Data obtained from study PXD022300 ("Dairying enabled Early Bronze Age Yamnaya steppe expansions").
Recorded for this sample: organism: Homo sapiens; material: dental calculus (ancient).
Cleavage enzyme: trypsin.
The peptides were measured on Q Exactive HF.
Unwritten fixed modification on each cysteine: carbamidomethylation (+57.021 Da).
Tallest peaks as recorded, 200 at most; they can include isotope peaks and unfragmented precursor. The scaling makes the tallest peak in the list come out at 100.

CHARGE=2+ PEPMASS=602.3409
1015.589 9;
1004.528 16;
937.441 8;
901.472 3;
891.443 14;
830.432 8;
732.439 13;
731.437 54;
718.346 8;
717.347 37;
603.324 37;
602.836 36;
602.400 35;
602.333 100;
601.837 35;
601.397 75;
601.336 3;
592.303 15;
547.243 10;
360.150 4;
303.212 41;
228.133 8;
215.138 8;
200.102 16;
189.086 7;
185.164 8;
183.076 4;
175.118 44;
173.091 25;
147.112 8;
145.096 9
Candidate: STGNISLLN[+0.9840]KR, 99%
PTMs: deamidation on N9 | Error: +4.4 ppm | Explained intensity: 45% | Cleavages seen: 5 of 10 | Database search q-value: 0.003 | Residues the ladder does not order: S1-T2, G3-N4, S6-N9
Fragment annotation: y1 (175.12), b2 (189.09), int NI (228.13), y2 (303.21), b4 (360.15), prec²⁺ (602.33), prec²⁺+i (602.84), y6 (731.44), y6+i (732.44), y9 (1015.59)